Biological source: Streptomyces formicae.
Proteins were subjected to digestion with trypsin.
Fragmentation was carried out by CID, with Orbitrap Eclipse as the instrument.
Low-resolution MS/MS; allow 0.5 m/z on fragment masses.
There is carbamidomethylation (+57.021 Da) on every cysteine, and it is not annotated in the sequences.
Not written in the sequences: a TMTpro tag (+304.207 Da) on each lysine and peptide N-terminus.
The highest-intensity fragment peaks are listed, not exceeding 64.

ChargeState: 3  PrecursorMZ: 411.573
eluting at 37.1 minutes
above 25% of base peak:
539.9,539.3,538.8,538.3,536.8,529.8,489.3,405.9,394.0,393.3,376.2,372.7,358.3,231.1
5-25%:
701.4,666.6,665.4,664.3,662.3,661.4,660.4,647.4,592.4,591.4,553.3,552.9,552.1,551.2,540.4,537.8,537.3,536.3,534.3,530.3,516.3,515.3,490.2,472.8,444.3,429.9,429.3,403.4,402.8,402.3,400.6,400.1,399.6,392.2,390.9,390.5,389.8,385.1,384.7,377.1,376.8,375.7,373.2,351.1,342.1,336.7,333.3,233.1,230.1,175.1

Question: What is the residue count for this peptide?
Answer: Peptide length = 8 residues.

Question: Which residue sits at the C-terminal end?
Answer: Arginine, i.e. R.

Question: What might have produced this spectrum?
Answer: RAPDLSNR [0.98]

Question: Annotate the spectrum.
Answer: 175.1 [y(1)], 376.2 [y(3)], 489.3 [y(4)], 701.4 [y(6)], 351.1 [y(6)(2+)], 231.1 [b(1)(2+)], 372.7 [b(4)(2+)], 429.3 [b(5)(2+)], 472.8 [b(6)(2+)], 529.8 [b(7)(2+)], 515.3 [b(2)-17], 405.9 [precursor-18(3+)], 490.2 [y(4) 13C], 516.3 [b(2)-17 13C]

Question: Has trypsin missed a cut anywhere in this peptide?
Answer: 1: after R1.